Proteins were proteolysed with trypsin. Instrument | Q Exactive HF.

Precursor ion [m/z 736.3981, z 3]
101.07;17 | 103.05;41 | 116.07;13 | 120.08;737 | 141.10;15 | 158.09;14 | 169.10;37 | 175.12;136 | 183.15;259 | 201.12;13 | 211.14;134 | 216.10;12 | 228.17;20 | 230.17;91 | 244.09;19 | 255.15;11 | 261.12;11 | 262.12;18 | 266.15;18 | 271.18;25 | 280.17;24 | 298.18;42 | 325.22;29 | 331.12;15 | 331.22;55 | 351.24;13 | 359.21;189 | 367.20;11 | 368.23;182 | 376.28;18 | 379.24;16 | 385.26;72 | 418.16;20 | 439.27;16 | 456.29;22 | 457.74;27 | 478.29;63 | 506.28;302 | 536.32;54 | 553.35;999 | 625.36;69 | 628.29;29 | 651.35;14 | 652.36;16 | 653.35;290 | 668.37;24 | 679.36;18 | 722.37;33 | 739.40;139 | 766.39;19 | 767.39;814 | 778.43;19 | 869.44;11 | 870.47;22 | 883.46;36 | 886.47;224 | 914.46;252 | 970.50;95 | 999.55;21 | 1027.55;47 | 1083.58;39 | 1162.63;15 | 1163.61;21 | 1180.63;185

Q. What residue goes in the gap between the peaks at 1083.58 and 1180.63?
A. Here the gap is 97.05, a match for proline (P) with its residue mass of 97.05.

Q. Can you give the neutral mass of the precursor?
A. In daltons, 2206.172, from (m/z − 1.00728) × 3.

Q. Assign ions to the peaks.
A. y1 175.12 | y3 385.26 | y4 456.29 | y5 553.35 | y6 668.37 | y8 883.46 | y9 970.50 | y10 1083.58 | y11 1180.63 | b1 359.21 | b2 506.28 | b3 653.35 | b4 767.39 | b5 914.46 | b6 1027.55 | y1-NH3 158.09 | y2-NH3 271.18 | y3-NH3 368.23 | y4-NH3 439.27 | y5-NH3 536.32 | y6-NH3 651.35 | y11-H2O 1162.63 | y11-NH3 1163.61 | a1 331.22 | a2 478.29 | a3 625.36 | a4 739.40 | a5 886.47 | a6 999.55 | internal PA-CO 141.10 | internal PA 169.10 | internal LP-CO 183.15 | internal LS 201.12 | internal LP 211.14 | internal SQ 216.10 | internal QD 244.09 | internal FN 262.12 | internal PAP 266.15 | internal PLS-H2O 280.17 | internal PLS 298.18 | internal SQD 331.12 | internal PAPI 379.24 | internal SSQD 418.16 | internal PLSSQD 628.29 | immonium Q 101.07 | immonium F 120.08 | tag ion 230.17

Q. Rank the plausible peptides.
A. (+229.16)-EFFNFLPLSSQDPAPIR, almost certain